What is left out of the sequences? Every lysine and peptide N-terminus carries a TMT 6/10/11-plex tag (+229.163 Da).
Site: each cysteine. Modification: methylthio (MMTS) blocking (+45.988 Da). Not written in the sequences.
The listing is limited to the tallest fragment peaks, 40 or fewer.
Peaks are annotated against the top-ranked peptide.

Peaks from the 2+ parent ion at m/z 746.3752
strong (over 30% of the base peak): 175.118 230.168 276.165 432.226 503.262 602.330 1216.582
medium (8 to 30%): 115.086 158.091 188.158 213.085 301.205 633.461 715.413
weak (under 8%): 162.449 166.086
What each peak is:
158.091  y1-NH3
175.118  y1
213.085  int. PD
230.168  intact tag
276.165  y2
432.226  b2
503.262  b3
602.330  b4
715.413  b5
1216.582  b10
Top candidate: SDAVISSPDDTR, 99%
Modifications: only the fixed ones; Formula: C58[13C]4H103N16[15N]O25; Theoretical neutral mass: 1490.7416 Da; Share of listed intensity explained: 88%; Order not shown by the fragments: S1-D2, S6-D10

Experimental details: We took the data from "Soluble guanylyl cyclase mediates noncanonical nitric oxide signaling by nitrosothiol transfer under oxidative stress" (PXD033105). The study covers Mus musculus and Rattus norvegicus. Protein digestion was performed with trypsin. The instrument used was Q Exactive HF.